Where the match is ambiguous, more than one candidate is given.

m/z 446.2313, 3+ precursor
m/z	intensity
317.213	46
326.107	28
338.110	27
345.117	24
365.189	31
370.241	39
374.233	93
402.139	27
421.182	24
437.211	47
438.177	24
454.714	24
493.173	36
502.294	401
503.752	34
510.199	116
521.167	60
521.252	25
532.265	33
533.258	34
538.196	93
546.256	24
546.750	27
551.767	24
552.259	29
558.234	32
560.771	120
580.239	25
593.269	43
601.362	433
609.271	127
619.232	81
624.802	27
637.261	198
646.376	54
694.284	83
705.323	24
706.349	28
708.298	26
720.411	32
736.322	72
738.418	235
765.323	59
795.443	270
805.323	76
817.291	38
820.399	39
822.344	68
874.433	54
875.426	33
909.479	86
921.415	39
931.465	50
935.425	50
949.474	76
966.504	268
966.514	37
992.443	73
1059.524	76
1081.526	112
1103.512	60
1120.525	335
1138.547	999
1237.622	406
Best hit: VVGDGNGHVGAGLGK, 99%
Mods: none
Elemental formula: C56H93N19O19
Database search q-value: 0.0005
Peptide ends: one end was not made by the enzyme
Ion assignments:
317.213  y3
365.189  int. HVGA
374.233  y4
502.294  y6
532.265  y12-H2O 2+
560.771  y13-H2O 2+
601.362  y7
736.322  b8
738.418  y8
795.443  y9
909.479  y10
949.474  y11-NH3
966.514  y11
1081.526  y12
1120.525  y13-H2O
1138.547  y13
1237.622  y14

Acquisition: The peptides result from digestion with trypsin.